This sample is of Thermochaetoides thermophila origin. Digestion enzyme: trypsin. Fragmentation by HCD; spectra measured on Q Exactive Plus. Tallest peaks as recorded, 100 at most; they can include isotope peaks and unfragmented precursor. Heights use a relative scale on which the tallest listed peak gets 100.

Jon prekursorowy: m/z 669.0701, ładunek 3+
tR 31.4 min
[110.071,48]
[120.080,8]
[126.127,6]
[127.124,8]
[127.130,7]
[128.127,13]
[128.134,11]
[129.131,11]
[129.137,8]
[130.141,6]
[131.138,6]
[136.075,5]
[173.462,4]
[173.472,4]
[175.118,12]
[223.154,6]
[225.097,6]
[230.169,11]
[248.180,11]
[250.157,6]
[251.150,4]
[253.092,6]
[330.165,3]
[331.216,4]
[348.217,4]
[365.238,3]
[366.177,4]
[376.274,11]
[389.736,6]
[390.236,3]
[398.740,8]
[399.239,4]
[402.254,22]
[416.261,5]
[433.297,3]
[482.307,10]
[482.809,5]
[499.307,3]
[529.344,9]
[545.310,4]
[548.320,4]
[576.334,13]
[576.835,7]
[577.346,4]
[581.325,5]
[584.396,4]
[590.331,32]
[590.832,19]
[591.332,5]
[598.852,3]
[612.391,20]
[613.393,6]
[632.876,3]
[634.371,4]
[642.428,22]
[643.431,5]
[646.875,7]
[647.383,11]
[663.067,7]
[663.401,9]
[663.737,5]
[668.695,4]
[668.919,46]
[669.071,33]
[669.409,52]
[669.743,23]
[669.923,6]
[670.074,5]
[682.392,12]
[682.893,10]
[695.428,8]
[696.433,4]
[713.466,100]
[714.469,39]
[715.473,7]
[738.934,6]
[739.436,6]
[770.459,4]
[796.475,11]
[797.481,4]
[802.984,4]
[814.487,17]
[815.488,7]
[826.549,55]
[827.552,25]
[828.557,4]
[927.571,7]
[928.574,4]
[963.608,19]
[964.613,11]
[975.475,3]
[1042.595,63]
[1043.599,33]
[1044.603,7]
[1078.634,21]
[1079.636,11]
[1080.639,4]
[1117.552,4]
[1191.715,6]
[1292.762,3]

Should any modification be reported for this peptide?
Yes. Modification entry: a TMT 6/10/11-plex tag on the N-terminus.

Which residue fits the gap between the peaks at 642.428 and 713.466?
The gap amounts to 71.038; the matching residue is alanine (A) at residue mass 71.037.

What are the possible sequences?
(tmt)-TAPLTTLDHIALIQLR (99%)

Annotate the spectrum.
175.118 is y1, 416.261 is y3, 529.344 is y4, 642.428 is y5, 713.466 is y6, 826.549 is y7, 963.608 is y8, 482.307 is y8 2+, 1078.634 is y9, 1191.715 is y10, 331.216 is b1, 402.254 is b2, 499.307 is b3, 612.391 is b4, 814.487 is b6, 927.571 is b7, 1042.595 is b8, 590.331 is b9 2+, 646.875 is b10 2+, 682.392 is b11 2+, 738.934 is b12 2+, 695.428 is b5-H2O, 796.475 is b6-H2O, 581.325 is b9-H2O 2+, 584.396 is a4, 663.067 is precursor-H2O 3+, 669.071 is precursor 3+, 223.154 is internal-HI-CO, 225.097 is internal-DH-CO, 251.150 is internal-HI, 253.092 is internal-DH, 330.165 is internal-TLD, 366.177 is internal-LDH, 110.071 is H immonium, 230.169 is intact tag, 126.127 is reporter ion, 127.124 is reporter ion, 127.130 is reporter ion, 128.127 is reporter ion, 128.134 is reporter ion, 129.131 is reporter ion, 129.137 is reporter ion, 130.141 is reporter ion, 131.138 is reporter ion, 482.809 is y8 2+ iso1, 590.832 is b9 2+ iso1, 591.332 is b9 2+ iso2, 613.393 is b4 iso1, 643.431 is y5 iso1, 647.383 is b10 2+ iso1, 663.401 is precursor-H2O 3+ iso1, 663.737 is precursor-H2O 3+ iso2, 669.409 is precursor 3+ iso1, 669.743 is precursor 3+ iso2, 670.074 is precursor 3+ iso3, 682.893 is b11 2+ iso1, 696.433 is b5-H2O iso1, 714.469 is y6 iso1, 715.473 is y6 iso2, 739.436 is b12 2+ iso1, 797.481 is b6-H2O iso1, 815.488 is b6 iso1, 827.552 is y7 iso1, 828.557 is y7 iso2, 928.574 is b7 iso1, 964.613 is y8 iso1, 1043.599 is b8 iso1, 1044.603 is b8 iso2, 1079.636 is y9 iso1, 1080.639 is y9 iso2